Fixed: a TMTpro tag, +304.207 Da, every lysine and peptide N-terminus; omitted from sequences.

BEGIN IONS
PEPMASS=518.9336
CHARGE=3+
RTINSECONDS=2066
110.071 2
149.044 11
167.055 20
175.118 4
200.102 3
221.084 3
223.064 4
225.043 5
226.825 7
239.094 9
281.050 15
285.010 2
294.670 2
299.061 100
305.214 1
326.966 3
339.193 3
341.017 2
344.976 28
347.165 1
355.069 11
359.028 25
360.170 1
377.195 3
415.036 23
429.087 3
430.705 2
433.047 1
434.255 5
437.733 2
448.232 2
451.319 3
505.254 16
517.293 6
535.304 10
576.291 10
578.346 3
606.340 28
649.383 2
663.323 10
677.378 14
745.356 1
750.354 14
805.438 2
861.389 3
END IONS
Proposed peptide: ETAAQSSAGAAMR - 0.99
Elemental formula: C56[13C]7H108N18[15N]2O23S; Intensity explained: 33%; Bond coverage: 11 of 12; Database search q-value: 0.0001; Protein match: Uncharacterized protein (Bd0962, Q6MP98); Taxon: Bdellovibrio bacteriovorus; Neutral mass: 1553.779 Da
Peak annotations:
y1	175.118
int AGA	200.102
intact tag	305.214
y3-NH3	360.170
y3	377.195
y9-H2O²⁺	430.705
b1	434.255
y4	448.232
y5	505.254
b2-H2O	517.293
b2	535.304
y6	576.291
a3	578.346
b3	606.340
a4	649.383
y7	663.323
b4	677.378
y8	750.354
b5	805.438
y9-NH3	861.389

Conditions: The sample under study is from Bdellovibrio bacteriovorus HD100. Experimental condition: strain: HD100 and K-12 MG1655; material: cell pellet; genotype: wild type; medium: Ca/HEPES buffer. Proteins were cut into peptides with trypsin. Mass spectrometer used: Orbitrap Fusion Lumos.